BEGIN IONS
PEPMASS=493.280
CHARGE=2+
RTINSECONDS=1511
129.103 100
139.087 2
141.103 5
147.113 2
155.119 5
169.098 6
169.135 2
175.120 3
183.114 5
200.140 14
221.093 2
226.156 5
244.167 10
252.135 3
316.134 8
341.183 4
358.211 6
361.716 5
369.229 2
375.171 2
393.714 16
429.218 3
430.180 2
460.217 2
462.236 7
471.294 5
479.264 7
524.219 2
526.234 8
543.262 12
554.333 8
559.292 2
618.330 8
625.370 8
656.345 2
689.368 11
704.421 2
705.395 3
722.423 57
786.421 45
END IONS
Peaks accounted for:
| m/z | ion |
|---|---|
| 147.113 | y1+ +K |
| 244.167 | y2+ +P |
| 358.211 | y3+ +N |
| 471.294 | y4+ +L |
| 618.330 | y5+ +M[+15.9949] |
| 689.368 | y6+ +A |
| 786.421 | y7+ +P |
| 393.714 | y7++ |
| 200.140 | b2+ +AK |
| 129.103 | y1-H2O+ |
| 226.156 | y2-H2O+ |
| 341.183 | y3-NH3+ |
| 554.333 | y5-CH4SO+ |
| 625.370 | y6-CH4SO+ |
| 722.423 | y7-CH4SO+ |
| 361.716 | y7-CH4SO++ |
| 183.114 | b2-NH3+ |
| 316.134 | int PAM[+15.9949] |
| 375.171 | int M[+15.9949]LN |
| 429.218 | int PAM[+15.9949]L |
| 543.262 | int PAM[+15.9949]LN |
Match: AKPAM[+15.9949]LNPK 99%
Modified residues: oxidation on M5 | Molecular formula: C43H76N12O12S | Monoisotopic mass: 984.5426 Da | Matched intensity: 84% | Bonds covered: 7 of 8 | Precursor neutral mass: 984.545 Da

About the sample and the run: This one is from Homo sapiens. Fragmentation | HCD.